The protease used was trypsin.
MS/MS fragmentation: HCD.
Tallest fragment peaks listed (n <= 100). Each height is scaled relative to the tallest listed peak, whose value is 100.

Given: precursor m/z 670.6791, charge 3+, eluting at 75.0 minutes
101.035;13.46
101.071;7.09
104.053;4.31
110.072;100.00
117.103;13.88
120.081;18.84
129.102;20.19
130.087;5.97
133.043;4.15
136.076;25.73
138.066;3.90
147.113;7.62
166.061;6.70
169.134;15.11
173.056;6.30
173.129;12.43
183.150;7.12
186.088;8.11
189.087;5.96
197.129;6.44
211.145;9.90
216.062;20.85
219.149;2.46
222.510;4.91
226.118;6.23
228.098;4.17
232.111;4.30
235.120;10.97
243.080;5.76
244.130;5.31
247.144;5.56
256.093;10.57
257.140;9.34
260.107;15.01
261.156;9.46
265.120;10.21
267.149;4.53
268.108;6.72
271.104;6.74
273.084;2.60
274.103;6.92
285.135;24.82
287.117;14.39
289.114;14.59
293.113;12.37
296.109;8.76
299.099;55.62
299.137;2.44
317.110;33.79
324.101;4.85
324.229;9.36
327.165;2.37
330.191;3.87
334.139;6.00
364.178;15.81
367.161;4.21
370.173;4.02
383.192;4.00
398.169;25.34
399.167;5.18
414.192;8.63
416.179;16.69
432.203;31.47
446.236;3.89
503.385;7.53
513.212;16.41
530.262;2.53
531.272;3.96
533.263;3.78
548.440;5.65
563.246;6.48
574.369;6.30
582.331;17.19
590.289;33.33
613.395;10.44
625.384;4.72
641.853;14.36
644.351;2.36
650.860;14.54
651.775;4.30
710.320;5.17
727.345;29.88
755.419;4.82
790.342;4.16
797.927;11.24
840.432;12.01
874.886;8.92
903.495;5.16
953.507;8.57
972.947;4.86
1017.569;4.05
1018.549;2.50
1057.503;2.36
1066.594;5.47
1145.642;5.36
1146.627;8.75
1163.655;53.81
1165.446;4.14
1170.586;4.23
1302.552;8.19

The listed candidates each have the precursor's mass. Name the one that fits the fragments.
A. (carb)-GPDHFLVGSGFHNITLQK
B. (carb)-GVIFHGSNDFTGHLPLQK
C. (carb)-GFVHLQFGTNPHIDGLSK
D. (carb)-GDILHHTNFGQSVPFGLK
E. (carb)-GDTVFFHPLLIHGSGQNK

Result: E, (carb)-GDTVFFHPLLIHGSGQNK. In terms of matched b and y ions, the counts are 4 for A, 2 for B, 2 for C, 3 for D and 22 for E.

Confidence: 99%
Ions assigned:
mz,ion
101.035,b1
101.071,imm Q
110.072,imm H
120.081,imm F
129.102,y1-H2O
130.087,y1-NH3
147.113,y1
183.150,PL-CO internal
186.088,GQ internal
211.145,PL internal
216.062,b2
219.149,VF-CO internal
235.120,HP internal
244.130,y2-NH3
247.144,VF internal
257.140,FH-CO internal
261.156,y2
285.135,FH internal
289.114,a3
299.099,b3-H2O
317.110,b3
324.229,PLL internal
364.178,y7^2
398.169,b4-H2O
416.179,b4
432.203,FFH internal
446.236,y4
531.272,VFFH internal
533.263,y5
563.246,b5
574.369,PLLIH internal
582.331,y11^2
590.289,y6
641.853,y12-H2O^2
650.860,y12^2
710.320,b6
727.345,y7
797.927,y14^2
840.432,y8
953.507,y9
1057.503,b9
1066.594,y10
1145.642,y11-H2O
1146.627,y11-NH3
1163.655,y11
1170.586,b10